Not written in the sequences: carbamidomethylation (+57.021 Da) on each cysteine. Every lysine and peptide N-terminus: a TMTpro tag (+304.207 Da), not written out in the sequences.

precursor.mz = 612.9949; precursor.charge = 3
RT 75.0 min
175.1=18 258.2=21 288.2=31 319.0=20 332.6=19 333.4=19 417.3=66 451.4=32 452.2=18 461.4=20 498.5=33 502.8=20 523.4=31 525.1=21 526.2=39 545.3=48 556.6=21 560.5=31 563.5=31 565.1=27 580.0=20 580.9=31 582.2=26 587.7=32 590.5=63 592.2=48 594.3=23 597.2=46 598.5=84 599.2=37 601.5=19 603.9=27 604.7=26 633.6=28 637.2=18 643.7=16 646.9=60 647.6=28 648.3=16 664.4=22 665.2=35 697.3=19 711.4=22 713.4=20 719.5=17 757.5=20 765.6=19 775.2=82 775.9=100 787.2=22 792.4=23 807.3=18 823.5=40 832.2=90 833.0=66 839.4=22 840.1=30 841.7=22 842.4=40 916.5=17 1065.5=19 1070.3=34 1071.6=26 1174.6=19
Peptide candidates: {"M(ox)LVQEEELQEIR": 0.99}
Theoretical neutral mass: 1835.9624 Da; Mass error: +0.3 ppm; Explained intensity: 32%; Backbone bonds with an ion: 10 of 11; Precursor neutral mass: 1835.963 Da; Stretches of unproven order: M1-L2
Assignments: y1 (175.1), y2 (288.2), y3 (417.3), b5(2+) (461.4), y8(2+) (523.4), b6(2+) (526.2), y4 (545.3), y9(2+) (587.7), b7(2+) (590.5), y10(2+) (637.2), b8(2+) (646.9), b3 (664.4), b10(2+) (775.2), b4 (792.4), b11(2+) (832.2), y7 (916.5)

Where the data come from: The biological material was derived from Mus musculus. The sample: material: liver; mixed channels: liver from 8 mouse strains (129S1/SvImJ, A/J, C57BL/6J, CAST/EiJ, NOD/ShiLtJ, NZO/HlLtJ, PWK/PhJ, WSB/EiJ). The protein sample was treated with trypsin for digestion. The instrument in this experiment was Orbitrap Eclipse; ions were fragmented by CID. MS2 resolution: low (0.5 m/z tolerance).